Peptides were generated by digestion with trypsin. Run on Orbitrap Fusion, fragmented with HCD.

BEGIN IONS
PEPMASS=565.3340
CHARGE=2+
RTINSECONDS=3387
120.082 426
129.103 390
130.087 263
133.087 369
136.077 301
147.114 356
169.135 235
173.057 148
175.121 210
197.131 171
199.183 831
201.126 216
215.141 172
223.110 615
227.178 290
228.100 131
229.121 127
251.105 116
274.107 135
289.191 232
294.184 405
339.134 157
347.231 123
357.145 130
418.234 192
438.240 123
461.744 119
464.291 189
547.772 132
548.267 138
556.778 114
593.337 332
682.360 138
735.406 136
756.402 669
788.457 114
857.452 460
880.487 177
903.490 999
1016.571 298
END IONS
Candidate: ILDDVNLSIK
Est. probability: 0.99
Alternative assignments: nothing close
Modified residues: none
Elemental formula: C50H88N12O17
Backbone bonds with an ion: 5 of 9
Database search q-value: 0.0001
Neutral mass: 1128.653 Da
Peak identities: 129.103 (y1-H2O); 130.087 (y1-NH3); 147.114 (y1); 199.183 (a2); 227.178 (b2); 347.231 (y3); 788.457 (y7); 903.490 (y8); 1016.571 (y9)